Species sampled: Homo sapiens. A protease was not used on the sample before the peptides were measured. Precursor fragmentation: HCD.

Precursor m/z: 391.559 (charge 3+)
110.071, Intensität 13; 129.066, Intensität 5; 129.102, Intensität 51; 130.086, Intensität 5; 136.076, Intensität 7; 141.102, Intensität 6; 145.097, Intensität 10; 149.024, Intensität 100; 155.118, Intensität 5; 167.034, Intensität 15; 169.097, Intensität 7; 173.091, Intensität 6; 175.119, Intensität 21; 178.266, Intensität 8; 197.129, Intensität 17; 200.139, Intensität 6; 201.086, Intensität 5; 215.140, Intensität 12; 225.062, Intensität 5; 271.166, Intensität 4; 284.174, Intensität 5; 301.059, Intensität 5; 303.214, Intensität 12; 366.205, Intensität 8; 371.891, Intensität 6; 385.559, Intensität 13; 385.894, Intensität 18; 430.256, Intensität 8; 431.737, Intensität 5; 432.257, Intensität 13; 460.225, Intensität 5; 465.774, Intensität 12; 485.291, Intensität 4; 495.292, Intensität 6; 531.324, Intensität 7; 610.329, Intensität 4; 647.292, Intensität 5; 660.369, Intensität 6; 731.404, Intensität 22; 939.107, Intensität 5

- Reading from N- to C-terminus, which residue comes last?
  R = arginine.

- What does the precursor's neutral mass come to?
  The value is 1171.655 Da, the product of (m/z − 1.00728) and 3.

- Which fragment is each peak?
  175.119: y1 +R, 303.214: y2 +K, 432.257: y3 +E, 531.324: y4 +V, 660.369: y5 +E, 731.404: y6 +A, 366.205: y6^2+, 430.256: y7^2+ +K, 465.774: y8^2+ +A, 495.292: b5-18, 215.140: a2, 385.559: precursor-18^3+, 385.894: precursor-18^3+ iso1

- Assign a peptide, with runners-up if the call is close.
  EIAKAEVEKR
Assignment confidence: 99%

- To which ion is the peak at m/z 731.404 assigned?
  Identity of m/z 731.404: y6 - the last 6 residues (AEVEKR), charge 1+.

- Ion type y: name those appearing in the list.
  y1, y2, y3, y4, y5, y6, y7 and y8.

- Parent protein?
  Cytoplasmic dynein 2 light intermediate chain 1 (DYNC2LI1, Q8TCX1), residues 8 to 17.